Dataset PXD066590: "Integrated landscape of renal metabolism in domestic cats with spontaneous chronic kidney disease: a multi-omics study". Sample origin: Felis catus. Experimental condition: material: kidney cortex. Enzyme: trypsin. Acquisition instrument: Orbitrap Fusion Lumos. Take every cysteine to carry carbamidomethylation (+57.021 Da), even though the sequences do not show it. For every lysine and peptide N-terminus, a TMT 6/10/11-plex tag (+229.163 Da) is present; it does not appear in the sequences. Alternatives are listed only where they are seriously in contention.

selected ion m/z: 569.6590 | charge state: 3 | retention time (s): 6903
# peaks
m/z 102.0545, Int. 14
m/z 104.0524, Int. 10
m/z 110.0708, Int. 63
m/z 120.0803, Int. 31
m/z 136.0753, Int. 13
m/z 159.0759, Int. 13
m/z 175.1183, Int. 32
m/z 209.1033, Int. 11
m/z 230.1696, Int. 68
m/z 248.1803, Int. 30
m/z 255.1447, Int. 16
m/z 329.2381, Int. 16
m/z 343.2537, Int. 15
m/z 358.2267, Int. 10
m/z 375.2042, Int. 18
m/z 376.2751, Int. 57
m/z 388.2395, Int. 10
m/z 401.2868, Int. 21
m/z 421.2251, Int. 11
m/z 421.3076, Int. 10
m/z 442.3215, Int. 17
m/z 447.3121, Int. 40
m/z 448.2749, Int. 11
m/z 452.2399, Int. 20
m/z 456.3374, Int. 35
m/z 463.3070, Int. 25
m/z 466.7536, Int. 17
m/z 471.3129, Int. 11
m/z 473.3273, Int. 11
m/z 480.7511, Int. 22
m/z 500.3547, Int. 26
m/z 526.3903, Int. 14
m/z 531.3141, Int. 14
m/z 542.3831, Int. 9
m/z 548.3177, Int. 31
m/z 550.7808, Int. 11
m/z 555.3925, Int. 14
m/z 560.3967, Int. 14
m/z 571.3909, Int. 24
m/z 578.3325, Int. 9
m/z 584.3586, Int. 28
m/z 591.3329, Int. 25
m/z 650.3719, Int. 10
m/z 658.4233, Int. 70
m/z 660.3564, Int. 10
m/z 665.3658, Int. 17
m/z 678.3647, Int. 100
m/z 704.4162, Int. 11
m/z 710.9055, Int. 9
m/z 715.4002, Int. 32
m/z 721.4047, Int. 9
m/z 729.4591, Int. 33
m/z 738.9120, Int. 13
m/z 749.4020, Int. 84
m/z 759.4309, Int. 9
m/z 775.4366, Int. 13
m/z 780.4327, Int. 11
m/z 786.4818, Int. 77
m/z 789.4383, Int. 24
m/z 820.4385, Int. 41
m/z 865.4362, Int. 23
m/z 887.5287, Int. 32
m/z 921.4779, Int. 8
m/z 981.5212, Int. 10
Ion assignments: 175.1183 y1 | 401.2868 y3 | 500.3547 y4 | 571.3909 y5 | 658.4233 y6 | 729.4591 y7 | 786.4818 y8 | 887.5287 y9 | 448.2749 b2 | 678.3647 b4 | 749.4020 b5 | 820.4385 b6 | 921.4779 b7 | 531.3141 b3-H2O | 660.3564 b4-H2O | 650.3719 a4 | 721.4047 a5 | 102.0545 Imm-E | 120.0803 Imm-F | 230.1696 tag ion
Top hit: AFTEAATGASAVIIR - confident
Modified residues: only the fixed ones
Calculated mass: 1705.9566 Da
Mass error: -0.8 ppm
Share of listed intensity explained: 46%
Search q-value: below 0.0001
From protein: Vacuolar protein sorting 13 homolog A (VPS13A, A0ABI7YWS2)
Organism: Felis catus
Order not shown by the fragments: A1-F2, T3-E4